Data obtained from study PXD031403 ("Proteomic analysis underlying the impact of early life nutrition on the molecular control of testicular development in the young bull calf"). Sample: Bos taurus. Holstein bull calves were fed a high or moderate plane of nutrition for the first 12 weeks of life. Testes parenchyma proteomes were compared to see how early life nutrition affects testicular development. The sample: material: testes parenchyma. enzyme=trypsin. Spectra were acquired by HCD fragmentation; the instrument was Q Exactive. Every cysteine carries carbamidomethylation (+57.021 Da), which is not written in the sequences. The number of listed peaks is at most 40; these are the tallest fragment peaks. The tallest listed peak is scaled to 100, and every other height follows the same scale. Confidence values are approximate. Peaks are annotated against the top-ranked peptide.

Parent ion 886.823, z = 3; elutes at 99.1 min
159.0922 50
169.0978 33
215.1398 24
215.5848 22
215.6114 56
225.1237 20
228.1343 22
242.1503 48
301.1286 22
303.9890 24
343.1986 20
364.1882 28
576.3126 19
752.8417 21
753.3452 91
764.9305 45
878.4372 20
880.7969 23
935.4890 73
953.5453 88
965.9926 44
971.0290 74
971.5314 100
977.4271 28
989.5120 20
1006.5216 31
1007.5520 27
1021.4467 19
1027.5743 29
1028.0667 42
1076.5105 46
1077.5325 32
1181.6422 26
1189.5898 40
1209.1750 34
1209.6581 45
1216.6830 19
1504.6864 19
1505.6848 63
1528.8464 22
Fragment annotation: 953.5453 = y9, 1181.6422 = y11 +EV, 1528.8464 = y14 +PHL, 764.9305 = y14^2, 971.0290 = y18^2, 1027.5743 = y19^2 +L, 1209.1750 = y22^2 +TYV, 242.1503 = b2 +LQ, 343.1986 = b3 +T, 225.1237 = b2-NH3, 1209.6581 = b11-H2O, 364.1882 = int(TYV), 576.3126 = int(PHLEV), 971.5314 = y18^2 13C
Peptide: LQTYVLPSIDPHLEVPPIVEVGSR - good
Molecular formula: C122H196N30O36 | Explained intensity: 40% | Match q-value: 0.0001 | Residues the ladder does not order: L1-Q2, Y4-V5, P7-D10, P11-L13, E14-V15, P16-R24